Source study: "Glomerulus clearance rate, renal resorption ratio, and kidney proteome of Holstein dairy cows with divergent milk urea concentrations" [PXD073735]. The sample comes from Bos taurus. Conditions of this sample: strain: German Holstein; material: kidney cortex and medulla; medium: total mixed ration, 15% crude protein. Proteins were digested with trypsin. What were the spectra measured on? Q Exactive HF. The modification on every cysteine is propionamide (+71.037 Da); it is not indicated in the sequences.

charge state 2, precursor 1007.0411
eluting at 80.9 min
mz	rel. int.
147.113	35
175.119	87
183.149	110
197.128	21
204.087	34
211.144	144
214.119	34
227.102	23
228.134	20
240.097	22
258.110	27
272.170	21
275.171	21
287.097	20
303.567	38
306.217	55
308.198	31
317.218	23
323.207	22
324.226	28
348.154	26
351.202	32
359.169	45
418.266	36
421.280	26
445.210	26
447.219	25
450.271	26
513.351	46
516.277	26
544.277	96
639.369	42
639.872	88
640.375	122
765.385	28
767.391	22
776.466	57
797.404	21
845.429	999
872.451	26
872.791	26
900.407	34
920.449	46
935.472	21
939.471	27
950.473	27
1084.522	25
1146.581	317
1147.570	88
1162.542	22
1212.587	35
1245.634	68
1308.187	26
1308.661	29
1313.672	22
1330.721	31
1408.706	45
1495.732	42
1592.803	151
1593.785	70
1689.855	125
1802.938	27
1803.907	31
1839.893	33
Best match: LPLPPSYVPVMLSELSDR (99%)
PTMs: none; Calculated monoisotopic mass: 2012.0652 Da; Precursor error: +1.2 ppm; Intensity explained: 62%; Organism: Bos taurus; Neutral mass: 2012.068 Da
Explained peaks: 175.119: y(1) | 950.473: y(8) | 1146.581: y(10) | 1245.634: y(11) | 1408.706: y(12) | 1495.732: y(13) | 1592.803: y(14) | 1689.855: y(15) | 845.429: y(15)²⁺ | 1802.938: y(16) | 211.144: b(2) | 324.226: b(3) | 421.280: b(4) | 359.169: y(3)-H2O | 306.217: b(3)-H2O | 183.149: a(2) | 197.128: internal VP | 308.198: internal PLP | 348.154: internal PSY | 445.210: internal PPSY | 544.277: internal PPSYV